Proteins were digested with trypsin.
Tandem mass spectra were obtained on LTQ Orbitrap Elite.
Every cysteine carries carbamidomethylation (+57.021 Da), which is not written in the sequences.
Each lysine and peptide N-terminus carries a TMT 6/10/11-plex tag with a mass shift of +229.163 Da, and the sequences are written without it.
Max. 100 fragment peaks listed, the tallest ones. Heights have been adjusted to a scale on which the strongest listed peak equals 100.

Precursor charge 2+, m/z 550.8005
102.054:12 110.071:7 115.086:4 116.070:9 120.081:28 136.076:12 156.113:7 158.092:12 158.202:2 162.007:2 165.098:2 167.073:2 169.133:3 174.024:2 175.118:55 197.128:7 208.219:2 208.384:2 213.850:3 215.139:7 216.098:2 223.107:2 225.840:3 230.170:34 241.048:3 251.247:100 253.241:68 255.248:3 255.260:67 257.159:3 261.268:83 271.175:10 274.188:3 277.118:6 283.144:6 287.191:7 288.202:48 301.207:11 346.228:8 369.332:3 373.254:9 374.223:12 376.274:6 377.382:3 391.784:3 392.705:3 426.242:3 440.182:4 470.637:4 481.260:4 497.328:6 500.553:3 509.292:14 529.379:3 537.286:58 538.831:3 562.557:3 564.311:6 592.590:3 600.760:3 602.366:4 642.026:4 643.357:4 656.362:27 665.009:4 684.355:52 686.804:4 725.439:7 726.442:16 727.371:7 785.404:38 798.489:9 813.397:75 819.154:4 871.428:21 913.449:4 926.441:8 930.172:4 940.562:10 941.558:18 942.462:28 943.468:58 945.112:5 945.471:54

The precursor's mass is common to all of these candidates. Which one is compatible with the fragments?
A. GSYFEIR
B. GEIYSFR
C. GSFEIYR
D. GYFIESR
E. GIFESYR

A
For the b and y ions, the match counts are 9 for A, 2 for B, 4 for C, 2 for D and 2 for E.

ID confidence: 95%
Interpreted peaks:
175.118	y1+
288.202	y2+
564.311	y4+
727.371	y5+
287.191	b1+
374.223	b2+
537.286	b3+
684.355	b4+
813.397	b5+
158.092	y1-NH3+
271.175	y2-NH3+
346.228	a2+
509.292	a3+
656.362	a4+
785.404	a5+
440.182	internal YFE
102.054	imm E
120.081	imm F
136.076	imm Y
230.170	whole tag